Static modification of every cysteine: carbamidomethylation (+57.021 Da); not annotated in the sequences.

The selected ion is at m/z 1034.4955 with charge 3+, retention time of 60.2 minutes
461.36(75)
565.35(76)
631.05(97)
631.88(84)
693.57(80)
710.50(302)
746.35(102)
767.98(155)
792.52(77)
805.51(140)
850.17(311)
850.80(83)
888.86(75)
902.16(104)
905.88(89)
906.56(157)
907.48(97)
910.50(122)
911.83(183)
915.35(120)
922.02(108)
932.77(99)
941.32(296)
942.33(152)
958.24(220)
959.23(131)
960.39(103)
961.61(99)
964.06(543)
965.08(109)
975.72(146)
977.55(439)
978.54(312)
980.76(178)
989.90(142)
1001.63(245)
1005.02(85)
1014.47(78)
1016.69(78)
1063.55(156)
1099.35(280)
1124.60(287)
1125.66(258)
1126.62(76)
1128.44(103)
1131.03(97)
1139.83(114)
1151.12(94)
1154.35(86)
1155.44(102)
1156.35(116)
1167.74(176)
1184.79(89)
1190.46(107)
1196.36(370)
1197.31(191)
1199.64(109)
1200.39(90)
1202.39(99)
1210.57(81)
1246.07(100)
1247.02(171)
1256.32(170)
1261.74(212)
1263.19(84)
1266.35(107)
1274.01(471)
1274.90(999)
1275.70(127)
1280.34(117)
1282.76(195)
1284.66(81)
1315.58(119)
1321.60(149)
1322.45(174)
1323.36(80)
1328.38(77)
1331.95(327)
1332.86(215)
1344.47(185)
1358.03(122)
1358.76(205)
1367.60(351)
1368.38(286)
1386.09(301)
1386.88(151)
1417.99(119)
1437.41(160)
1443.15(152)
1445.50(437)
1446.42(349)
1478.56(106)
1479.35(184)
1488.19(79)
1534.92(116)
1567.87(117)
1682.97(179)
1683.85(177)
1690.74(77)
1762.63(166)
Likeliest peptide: VIGVADGVGGWRDEGVDASHFANSLMENAK (almost certain, 99%)
Bonds covered: 17 of 29 | Measured neutral mass: 3100.465 Da
Annotated peaks:
m/z 461.36: y4
m/z 710.50: y13^2+
m/z 767.98: y14^2+
m/z 792.52: y7
m/z 850.17: y24^3+
m/z 906.56: y8
m/z 907.48: y8 13C
m/z 910.50: y17^2+
m/z 964.06: y28^3+
m/z 977.55: y9
m/z 978.54: y9 13C
m/z 989.90: b20^2+
m/z 1124.60: y10
m/z 1125.66: y10 13C
m/z 1167.74: b12 or y21^2+
m/z 1196.36: y22^2+
m/z 1261.74: y11
m/z 1274.01: y24^2+
m/z 1282.76: b13
m/z 1321.60: b26^2+
m/z 1331.95: y25^2+
m/z 1367.60: y26^2+
m/z 1386.09: b27^2+
m/z 1445.50: y28^2+
m/z 1478.56: b29^2+
m/z 1534.92: y14
m/z 1567.87: b16
m/z 1682.97: b17
m/z 1683.85: b17 13C
m/z 1690.74: y16

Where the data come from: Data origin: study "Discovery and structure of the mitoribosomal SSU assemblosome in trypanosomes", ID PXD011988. The sample was prepared from Trypanosoma brucei brucei TREU927. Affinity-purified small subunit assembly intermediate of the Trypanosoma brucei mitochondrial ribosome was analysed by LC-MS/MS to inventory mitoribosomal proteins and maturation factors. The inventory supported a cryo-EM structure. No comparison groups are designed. The sample: strain: TREU927; material: affinity-purified mitoribosomal small subunit assembly intermediate. Digestion: trypsin. Tandem mass spectra were obtained on LTQ Orbitrap Elite. The fragment scans are low resolution (about ±0.5 m/z).